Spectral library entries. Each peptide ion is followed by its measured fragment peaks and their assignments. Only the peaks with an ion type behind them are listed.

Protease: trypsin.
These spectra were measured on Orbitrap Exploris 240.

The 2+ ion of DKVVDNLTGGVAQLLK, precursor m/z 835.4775
1327.756[96.9] y13
1228.682[72.7] y12
1113.658[61.1] y11
999.624[27.2] y10
886.537[100.0] y9
785.492[65.9] y8
572.378[31.4] y5
442.266[57.3] b4
343.198[98.2] b3
325.188[42.4] b3-H2O
260.197[31.3] y2
244.129[93.7] b2
226.118[95.5] b2-H2O
215.138[73.6] LT internal
ID confidence: 99%

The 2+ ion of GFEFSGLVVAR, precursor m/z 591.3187
977.541[31.1] y9
848.501[67.5] y8
701.431[66.9] y7
345.225[98.7] y3
328.198[34.2] y3-NH3
205.097[45.6] b2
177.102[88.8] a2
175.119[100.0] y1
ID confidence: 99%

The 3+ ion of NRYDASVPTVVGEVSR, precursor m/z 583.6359
943.528[49.9] y9
846.472[29.4] y8
806.380[100.0] b7
778.385[77.7] a7
745.424[45.1] y7
707.313[85.7] b6
658.353[82.0] y13++
646.351[72.2] y6
547.283[90.1] y5
298.178[49.4] VPT internal
175.119[71.7] y1
ID confidence: 99%